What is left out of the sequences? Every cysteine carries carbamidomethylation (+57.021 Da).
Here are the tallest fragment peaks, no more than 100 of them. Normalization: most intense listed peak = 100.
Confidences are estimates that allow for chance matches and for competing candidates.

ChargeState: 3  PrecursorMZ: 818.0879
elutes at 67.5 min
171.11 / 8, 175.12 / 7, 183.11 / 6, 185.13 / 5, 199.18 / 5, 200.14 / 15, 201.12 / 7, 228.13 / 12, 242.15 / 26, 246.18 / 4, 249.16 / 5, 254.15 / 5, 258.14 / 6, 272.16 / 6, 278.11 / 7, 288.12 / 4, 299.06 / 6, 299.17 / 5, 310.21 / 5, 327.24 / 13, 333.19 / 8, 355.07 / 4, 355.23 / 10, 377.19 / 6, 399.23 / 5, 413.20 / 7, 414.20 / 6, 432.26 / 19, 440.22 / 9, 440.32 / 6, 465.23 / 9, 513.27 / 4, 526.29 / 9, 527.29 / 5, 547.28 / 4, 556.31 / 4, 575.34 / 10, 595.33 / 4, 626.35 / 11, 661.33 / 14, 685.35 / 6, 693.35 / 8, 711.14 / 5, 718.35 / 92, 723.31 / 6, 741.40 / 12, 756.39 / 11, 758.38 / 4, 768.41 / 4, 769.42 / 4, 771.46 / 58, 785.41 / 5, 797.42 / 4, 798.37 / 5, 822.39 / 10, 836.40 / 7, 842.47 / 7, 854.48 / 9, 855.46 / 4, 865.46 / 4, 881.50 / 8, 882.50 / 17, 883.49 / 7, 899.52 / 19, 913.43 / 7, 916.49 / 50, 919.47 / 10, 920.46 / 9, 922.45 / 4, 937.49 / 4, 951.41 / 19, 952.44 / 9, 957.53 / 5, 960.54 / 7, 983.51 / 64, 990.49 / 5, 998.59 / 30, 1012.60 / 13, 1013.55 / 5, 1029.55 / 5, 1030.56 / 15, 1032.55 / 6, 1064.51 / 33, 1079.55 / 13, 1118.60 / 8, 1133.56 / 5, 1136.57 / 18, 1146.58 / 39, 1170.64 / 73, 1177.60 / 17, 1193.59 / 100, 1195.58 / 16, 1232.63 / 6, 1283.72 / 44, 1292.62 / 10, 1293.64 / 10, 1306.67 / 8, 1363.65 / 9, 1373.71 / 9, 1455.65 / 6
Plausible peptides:
#1 NIAKENALEYIGGYVVGNDVSAR - very high, 99%
Elemental formula: C107H170N30O36
Mass error: +1.0 ppm
Bonds covered: 17 of 22
Protein's organism: Candida albicans
Observed mass: 2451.242 Da
Order not fixed by the main ion series: N1-I2, K4-E5, N6-A7, S21-A22
Peak identities: y1 = 175.12, y3 = 333.19, y4 = 432.26, y5 = 547.28, y6 = 661.33, y7 = 718.35, y9 = 916.49, y10 = 1079.55, y11 = 1136.57, y12 = 1193.59, y13 = 1306.67, b2 = 228.13, b3 = 299.17, b5 = 556.31, b7 = 741.40, b8 = 854.48, b9 = 983.51, b10 = 1146.58, b13 = 1373.71, a2 = 200.14, internal VSA = 258.14, internal GGY = 278.11

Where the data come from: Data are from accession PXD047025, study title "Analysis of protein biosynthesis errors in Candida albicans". Source organism: Candida albicans. Conditions of this sample: strain: T0; genotype: wild type; material: cells; medium: YPD; time: exponential phase (OD 1.0-1.5). Digestion: trypsin. The peptides were measured on Q Exactive.